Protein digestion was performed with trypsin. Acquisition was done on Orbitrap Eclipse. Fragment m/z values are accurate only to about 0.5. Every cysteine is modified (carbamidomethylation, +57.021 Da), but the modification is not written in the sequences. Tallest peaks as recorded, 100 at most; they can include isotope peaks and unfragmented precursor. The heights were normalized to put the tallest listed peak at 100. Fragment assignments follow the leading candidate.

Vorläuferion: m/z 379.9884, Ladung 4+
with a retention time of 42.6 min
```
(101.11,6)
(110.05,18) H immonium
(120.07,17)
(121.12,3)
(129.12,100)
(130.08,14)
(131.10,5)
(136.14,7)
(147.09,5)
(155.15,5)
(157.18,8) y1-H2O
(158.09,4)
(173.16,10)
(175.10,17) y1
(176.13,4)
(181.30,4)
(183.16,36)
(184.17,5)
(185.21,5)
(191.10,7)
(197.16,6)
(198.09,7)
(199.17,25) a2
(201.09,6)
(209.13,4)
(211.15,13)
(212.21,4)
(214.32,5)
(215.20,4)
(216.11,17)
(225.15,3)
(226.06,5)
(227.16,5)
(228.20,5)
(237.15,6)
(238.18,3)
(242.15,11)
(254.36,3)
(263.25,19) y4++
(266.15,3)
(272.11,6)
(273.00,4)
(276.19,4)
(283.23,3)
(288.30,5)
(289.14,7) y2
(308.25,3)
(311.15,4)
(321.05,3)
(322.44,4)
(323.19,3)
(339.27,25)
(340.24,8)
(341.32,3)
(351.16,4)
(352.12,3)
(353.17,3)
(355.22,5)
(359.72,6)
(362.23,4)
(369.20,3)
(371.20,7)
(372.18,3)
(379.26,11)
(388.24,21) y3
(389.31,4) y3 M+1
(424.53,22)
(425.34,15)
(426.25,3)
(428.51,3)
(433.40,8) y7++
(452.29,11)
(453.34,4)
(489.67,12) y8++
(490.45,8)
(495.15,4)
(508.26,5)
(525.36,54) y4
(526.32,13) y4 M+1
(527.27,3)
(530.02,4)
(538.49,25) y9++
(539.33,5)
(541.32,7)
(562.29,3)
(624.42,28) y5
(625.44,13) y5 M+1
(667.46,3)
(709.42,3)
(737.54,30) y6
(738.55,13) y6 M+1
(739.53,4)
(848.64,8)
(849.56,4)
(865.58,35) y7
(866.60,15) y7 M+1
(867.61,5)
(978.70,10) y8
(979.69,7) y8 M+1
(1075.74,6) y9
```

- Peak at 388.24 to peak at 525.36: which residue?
  Difference 137.12, in line with histidine (H) (residue mass 137.06).

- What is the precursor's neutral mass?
  A neutral mass of 1515.924 Da follows from (m/z − 1.00728) × 4.

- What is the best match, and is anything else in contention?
  * LLSKPLQLVHVNR (prob. 99%)

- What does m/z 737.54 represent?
  m/z: 737.54 | Ion: y6 | Description: the last 6 residues (LVHVNR), charge 1+

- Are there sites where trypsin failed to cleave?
  Missed cleavages: none.

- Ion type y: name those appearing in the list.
  y1, y2, y3, y4, y5, y6, y7, y8 and y9.